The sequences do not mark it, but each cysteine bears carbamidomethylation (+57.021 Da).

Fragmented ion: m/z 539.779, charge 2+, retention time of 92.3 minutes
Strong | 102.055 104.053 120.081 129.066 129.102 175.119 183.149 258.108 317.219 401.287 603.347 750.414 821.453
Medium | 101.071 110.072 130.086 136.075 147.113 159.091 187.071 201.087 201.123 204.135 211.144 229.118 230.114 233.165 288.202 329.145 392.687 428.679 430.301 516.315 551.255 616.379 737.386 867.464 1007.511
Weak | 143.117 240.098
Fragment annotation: 175.119 -> y1, 288.202 -> y2, 401.287 -> y3, 516.315 -> y4, 603.347 -> y5, 750.414 -> y6, 821.453 -> y7, 1007.511 -> y9, 129.066 -> b2, 258.108 -> b3, 329.145 -> b4, 240.098 -> b3-H2O, 101.071 -> a2, 230.114 -> a3, 187.071 -> GE internal, 201.087 -> EA internal, 201.123 -> DI-CO internal, 229.118 -> DI internal, 102.055 -> immonium E, 120.081 -> immonium F
Proposed peptides:
  AGEAFSDILR: firm, 99%
Mods: none
Formula: C47H75N13O16
Intensity explained: 59%
Cleavages seen: 9 of 9
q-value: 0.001
Stretches of unproven order: none

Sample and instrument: The sample derives from Dreissena rostriformis bugensis. Digested with trypsin. Instrument = Q Exactive HF-X.